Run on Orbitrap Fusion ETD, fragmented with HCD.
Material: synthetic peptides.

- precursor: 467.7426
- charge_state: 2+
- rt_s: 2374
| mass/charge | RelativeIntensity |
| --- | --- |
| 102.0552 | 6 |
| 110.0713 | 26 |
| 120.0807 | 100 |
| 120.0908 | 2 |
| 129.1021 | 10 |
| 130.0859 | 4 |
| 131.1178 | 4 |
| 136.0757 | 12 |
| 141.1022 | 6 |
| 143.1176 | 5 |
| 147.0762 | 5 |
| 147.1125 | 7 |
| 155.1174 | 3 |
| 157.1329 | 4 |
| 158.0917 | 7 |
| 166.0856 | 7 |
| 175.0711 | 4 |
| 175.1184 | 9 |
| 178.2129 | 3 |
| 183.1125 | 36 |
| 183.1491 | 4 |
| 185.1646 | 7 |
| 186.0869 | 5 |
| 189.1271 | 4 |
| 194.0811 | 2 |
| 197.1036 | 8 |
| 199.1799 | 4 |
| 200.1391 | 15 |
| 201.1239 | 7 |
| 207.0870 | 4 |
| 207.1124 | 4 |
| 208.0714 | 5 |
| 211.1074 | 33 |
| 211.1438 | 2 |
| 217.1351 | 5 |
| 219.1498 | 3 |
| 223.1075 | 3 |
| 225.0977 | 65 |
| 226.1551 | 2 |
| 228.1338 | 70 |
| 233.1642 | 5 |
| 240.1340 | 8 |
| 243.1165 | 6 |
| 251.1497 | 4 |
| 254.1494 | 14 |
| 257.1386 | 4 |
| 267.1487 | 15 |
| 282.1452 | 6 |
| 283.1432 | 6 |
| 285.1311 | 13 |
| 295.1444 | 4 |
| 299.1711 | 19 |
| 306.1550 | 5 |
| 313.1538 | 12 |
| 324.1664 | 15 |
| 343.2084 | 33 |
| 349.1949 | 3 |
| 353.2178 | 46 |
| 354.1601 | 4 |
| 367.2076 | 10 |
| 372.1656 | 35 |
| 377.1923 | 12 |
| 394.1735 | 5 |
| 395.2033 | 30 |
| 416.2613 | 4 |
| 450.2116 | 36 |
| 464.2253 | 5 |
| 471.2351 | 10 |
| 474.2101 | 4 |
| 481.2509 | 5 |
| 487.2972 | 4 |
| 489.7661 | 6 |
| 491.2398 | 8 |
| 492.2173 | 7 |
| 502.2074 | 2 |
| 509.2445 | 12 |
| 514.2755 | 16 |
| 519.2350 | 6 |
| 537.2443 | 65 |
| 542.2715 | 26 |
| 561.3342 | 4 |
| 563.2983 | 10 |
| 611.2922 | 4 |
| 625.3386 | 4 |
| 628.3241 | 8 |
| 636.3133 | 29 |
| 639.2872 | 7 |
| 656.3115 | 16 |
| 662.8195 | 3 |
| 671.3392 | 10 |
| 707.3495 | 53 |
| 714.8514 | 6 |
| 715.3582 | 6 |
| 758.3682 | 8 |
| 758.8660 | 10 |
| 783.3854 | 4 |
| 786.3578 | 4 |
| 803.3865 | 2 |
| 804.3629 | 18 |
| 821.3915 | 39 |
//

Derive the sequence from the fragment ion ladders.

The precursor m/z of 467.7426 at charge 2+ translates to a neutral mass of 933.471 Da.

Take water plus a proton (19.018) as the start and read the y series from the C-terminus:
y1 166.0856: +147.0678 = F
y2 313.1538: +147.0682 = F
y3 450.2116: +137.0578 = H
y4 537.2443: +87.0327 = S
y5 636.3133: +99.0690 = V
y6 707.3495: +71.0362 = A
y7 821.3915: +114.0420 = N
Delta (MH+ - last y): 113.09 = L/I

Here is the b series, read from the N-terminus and starting from a proton (1.007):
b2 228.1338: +227.1265 = a gap consistent with A + R, or L/I + N, or Q + V
b3 299.1711: +71.0373 = A

The peptide that matches is LNAVSHFF, with a calculated mass of 933.471 Da. The mass differences alone cannot distinguish L from I.

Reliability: confident, 99%
Annotated peaks:
y1	166.0856
y2	313.1538
y3	450.2116
y4	537.2443
y5	636.3133
y6	707.3495
y7	821.3915
b2	228.1338
b3	299.1711
y2-H2O	295.1444
y4-H2O	519.2350
y7-H2O	803.3865
y7-NH3	804.3629
b2-NH3	211.1074
b3-NH3	282.1452
a2	200.1391
NA-CO internal	158.0917
NA internal	186.0869
SH-CO internal	197.1036
SH-H2O internal	207.0870
SH internal	225.0977
HF-CO internal	257.1386
HF internal	285.1311
VSH-H2O internal	306.1550
VSH internal	324.1664
SHF-H2O internal	354.1601
SHF internal	372.1656
AVSH internal	395.2033
VSHF internal	471.2351
imm. H	110.0713
imm. F	120.0807